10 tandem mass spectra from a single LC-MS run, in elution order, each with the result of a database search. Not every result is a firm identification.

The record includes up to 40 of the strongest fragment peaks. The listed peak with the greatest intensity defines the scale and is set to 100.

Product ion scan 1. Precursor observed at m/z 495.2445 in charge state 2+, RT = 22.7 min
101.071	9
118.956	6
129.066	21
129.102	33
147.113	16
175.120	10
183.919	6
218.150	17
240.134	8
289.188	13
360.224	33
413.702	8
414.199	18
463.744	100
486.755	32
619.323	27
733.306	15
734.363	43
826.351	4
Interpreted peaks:
- 101.071: a_2
- 129.066: b_2
- 129.102: y_1-H2O
- 147.113: y_1
- 218.150: y_2
- 289.188: y_3
- 360.224: y_4
- 619.323: y_6
- 826.351: b_9-NH3
Match: GANQC[+57.0215]VAAAK
Confidence: 99%
Theoretical neutral mass: 988.4760 Da | Matched intensity: 41%

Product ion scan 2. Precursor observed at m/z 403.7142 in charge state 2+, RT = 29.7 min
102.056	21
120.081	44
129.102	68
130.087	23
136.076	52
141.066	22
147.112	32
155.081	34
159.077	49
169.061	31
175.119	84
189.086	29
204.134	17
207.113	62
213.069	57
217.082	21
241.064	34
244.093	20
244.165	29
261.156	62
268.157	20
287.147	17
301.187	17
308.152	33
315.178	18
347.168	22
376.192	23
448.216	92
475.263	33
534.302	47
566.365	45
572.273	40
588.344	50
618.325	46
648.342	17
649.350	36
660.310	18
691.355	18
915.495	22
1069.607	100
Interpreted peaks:
- 136.076: Imm-Y
- 141.066: b_2-H2O
- 159.077: b_2
- 175.119: y_1
- 534.302: y_4
- 648.342: y_5
Match: SANPYVR
Confidence: 50%

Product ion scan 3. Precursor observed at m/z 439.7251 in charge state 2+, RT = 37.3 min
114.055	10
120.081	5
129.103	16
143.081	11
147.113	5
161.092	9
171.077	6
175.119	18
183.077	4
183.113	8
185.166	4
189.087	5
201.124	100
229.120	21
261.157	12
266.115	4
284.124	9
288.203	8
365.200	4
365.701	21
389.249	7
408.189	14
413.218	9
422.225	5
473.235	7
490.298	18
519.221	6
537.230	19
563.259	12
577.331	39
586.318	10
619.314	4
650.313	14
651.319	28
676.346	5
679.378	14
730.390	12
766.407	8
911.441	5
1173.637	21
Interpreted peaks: nothing assigned
Match: unidentified

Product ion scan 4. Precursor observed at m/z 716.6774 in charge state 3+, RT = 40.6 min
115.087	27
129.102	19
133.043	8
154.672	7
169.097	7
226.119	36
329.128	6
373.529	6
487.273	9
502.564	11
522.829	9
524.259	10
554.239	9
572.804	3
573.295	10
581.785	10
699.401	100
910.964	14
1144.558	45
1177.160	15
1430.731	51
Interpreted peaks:
- 129.102: y_1-H2O
- 133.043: Imm-C(cam)
- 169.097: b_2
- 329.128: b_3
- 524.259: y_9^2
- 554.239: b_5
- 1144.558: y_10
Match: APC[+57.0215]PQPQPQPPGKC[+57.0215]ESLEK
Confidence: 90%
Theoretical neutral mass: 2147.0140 Da | Matched intensity: 25%

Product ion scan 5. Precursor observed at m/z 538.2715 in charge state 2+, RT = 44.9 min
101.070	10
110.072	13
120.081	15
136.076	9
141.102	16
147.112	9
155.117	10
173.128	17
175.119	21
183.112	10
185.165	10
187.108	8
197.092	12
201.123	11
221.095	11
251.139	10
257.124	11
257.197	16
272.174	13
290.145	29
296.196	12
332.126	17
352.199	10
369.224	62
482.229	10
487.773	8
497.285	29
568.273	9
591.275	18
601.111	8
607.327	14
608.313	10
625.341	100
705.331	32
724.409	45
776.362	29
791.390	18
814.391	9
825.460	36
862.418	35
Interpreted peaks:
- 110.072: Imm-H
- 136.076: Imm-Y
- 175.119: y_1
- 272.174: a_2
- 568.273: y_4
- 705.331: y_5
- 776.362: y_6
Match: LWAHETYR
Confidence: 80%

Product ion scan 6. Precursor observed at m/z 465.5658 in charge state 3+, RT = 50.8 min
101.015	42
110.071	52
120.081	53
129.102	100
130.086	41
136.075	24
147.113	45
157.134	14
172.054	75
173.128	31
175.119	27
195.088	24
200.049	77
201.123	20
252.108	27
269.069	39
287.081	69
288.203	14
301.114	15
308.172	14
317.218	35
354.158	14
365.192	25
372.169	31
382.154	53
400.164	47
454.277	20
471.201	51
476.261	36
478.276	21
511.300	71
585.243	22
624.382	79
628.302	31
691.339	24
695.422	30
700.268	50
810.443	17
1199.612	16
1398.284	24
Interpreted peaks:
- 120.081: Imm-F
- 129.102: y_1-H2O
- 130.086: y_1-NH3
- 147.113: y_1
- 628.302: b_6
Match: LRGGDEIFEAC[+57.0215]K
Confidence: 60%

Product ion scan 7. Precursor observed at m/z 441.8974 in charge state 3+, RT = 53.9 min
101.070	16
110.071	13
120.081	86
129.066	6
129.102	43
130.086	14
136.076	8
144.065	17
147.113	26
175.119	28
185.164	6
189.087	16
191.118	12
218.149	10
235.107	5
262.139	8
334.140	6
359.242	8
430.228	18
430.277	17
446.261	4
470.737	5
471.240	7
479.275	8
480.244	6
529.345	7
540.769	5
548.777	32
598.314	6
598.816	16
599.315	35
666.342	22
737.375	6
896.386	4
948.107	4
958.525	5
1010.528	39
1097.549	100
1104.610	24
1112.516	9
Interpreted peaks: nothing assigned
Match: unknown

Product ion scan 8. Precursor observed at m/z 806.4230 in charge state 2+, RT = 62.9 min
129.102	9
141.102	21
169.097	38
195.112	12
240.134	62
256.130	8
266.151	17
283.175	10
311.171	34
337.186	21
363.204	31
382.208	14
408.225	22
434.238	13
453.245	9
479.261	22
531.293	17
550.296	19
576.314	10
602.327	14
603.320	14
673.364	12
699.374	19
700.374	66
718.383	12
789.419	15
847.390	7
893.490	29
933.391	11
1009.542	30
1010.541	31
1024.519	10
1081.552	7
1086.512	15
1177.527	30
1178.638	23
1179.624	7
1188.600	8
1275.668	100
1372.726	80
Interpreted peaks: nothing assigned
Match: no confident match

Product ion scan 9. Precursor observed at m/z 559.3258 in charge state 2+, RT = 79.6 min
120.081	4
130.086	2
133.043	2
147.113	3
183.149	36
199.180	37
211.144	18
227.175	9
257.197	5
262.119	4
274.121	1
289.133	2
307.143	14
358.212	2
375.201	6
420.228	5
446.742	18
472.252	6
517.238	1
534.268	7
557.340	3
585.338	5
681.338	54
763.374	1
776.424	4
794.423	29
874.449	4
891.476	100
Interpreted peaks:
- 120.081: Imm-F
- 130.086: y_1-NH3
- 133.043: Imm-C(cam)
- 147.113: y_1
- 183.149: internal-LP-CO
- 199.180: a_2
- 211.144: internal-LP
- 227.175: b_2
- 262.119: internal-FN
- 274.121: internal-LC[+57.0215]
- 289.133: y_2-H2O
- 307.143: y_2
- 358.212: internal-PLF
- 375.201: internal-LFN
- 420.228: y_3
- 472.252: internal-PLFN
- 517.238: y_4-NH3
- 534.268: y_4
- 585.338: internal-PLFNL
- 681.338: y_5
- 794.423: y_6
- 874.449: y_7-NH3
- 891.476: y_7
Match: LLPLFNLC[+57.0215]K
Confidence: 99%
Theoretical neutral mass: 1116.6365 Da | Matched intensity: 92%

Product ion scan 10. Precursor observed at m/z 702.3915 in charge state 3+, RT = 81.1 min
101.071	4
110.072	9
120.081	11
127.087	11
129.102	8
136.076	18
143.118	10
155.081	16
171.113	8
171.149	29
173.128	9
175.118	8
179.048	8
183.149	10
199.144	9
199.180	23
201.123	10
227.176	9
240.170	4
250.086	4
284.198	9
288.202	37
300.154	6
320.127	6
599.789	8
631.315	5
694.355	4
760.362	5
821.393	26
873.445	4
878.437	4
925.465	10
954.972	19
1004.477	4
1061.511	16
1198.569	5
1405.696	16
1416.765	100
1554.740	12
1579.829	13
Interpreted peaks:
- 101.071: Imm-Q
- 129.102: y_1-H2O
- 136.076: Imm-Y
- 199.180: a_2
- 227.176: b_2
- 284.198: b_3
- 300.154: internal-GLE
- 1416.765: y_12
- 1579.829: y_13
Match: LLGLEYPPLSVYKEQLDK
Confidence: 45%
Likely interfering peptide: VVGPISGADLHGMLEMPDLR, 3+, precursor 703.03. Ions: y_1 175.118, b_2 199.144, y_2 288.202, y_6 760.362, y_7 873.445, y_9 1061.511, y_10 1198.569, y_14 1554.740

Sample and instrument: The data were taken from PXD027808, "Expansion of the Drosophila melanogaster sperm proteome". Derived from Drosophila melanogaster. Digest: trypsin. Spectra from Q Exactive.